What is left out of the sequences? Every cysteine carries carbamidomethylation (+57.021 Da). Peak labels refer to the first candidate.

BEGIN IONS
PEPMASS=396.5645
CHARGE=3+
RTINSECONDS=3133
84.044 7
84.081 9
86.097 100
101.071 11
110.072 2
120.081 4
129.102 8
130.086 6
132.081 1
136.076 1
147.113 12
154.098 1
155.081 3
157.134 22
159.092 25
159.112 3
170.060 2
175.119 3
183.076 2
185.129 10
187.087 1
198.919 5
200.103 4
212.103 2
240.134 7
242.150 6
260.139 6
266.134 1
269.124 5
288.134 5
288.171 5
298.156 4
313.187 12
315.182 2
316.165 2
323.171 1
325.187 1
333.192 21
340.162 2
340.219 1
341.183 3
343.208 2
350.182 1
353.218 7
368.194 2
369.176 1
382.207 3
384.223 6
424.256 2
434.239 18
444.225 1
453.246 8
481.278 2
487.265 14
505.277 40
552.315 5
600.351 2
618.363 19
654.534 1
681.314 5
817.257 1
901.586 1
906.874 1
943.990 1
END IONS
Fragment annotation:
mz,ion
147.113,y1 +K
333.192,y2 +W
434.239,y3 +T
505.277,y4 +A
618.363,y5 +L
185.129,b2 +AL
313.187,b3 +Q
384.223,b4 +A
129.102,y1-H2O
130.086,y1-NH3
315.182,y2-H2O
316.165,y2-NH3
487.265,y4-H2O
600.351,y5-H2O
453.246,b5-H2O
552.315,b6-H2O
157.134,a2
200.103,int(QA)
242.150,int(LQ)
260.139,int(TW-CO)
288.134,int(TW)
84.044,immonium Q-NH3
84.081,immonium K-NH3
86.097,immonium L/I
101.071,immonium Q
159.092,immonium W
Assignment: ALQASVLATWK
Reliability: 99%
Also possible: none found
Molecular formula: C55H90N14O15; Calculated monoisotopic mass: 1186.6710 Da; Precursor mass error: +0.6 ppm; Backbone bonds with an ion: 8 of 10; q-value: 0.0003; Protein: Fructose-bisphosphate aldolase (P53442); Location: 305-315; Order not fixed by the main ion series: A1-L2, S5-V6

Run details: The sample comes from Schistosoma mansoni. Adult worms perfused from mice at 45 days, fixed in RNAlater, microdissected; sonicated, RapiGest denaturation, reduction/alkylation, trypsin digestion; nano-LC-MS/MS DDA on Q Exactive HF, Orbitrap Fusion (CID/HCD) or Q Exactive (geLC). Experimental condition: material: esophageal fragment; time: adult, 45 days after mouse infection. The protease used was trypsin.